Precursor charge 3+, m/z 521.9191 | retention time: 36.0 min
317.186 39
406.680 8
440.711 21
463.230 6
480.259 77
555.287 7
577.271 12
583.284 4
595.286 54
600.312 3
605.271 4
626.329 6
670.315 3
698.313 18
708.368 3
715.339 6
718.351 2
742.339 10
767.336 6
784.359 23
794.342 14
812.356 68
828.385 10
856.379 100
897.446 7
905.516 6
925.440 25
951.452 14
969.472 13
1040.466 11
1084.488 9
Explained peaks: 463.230 [y4-NH3]; 480.259 [y4]; 577.271 [y5-H2O]; 595.286 [y5]; 708.368 [y6]; 742.339 [b6]; 828.385 [a7]; 856.379 [b7]; 951.452 [b8-H2O]; 969.472 [b8]; 1084.488 [b9]
Suggested sequence: LFQTIDNLDYAAR + an aluminium ion in place of three protons (+23.958 Da) (site open) - possible, 40%

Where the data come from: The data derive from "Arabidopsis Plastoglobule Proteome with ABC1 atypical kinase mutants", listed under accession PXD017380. Source organism: Arabidopsis thaliana. Sample conditions: strain: Col-0; time: 2.5 weeks growth; medium: soil, 16 hour photoperiod. Proteins were subjected to digestion with trypsin. For these measurements the instrument was Q Exactive.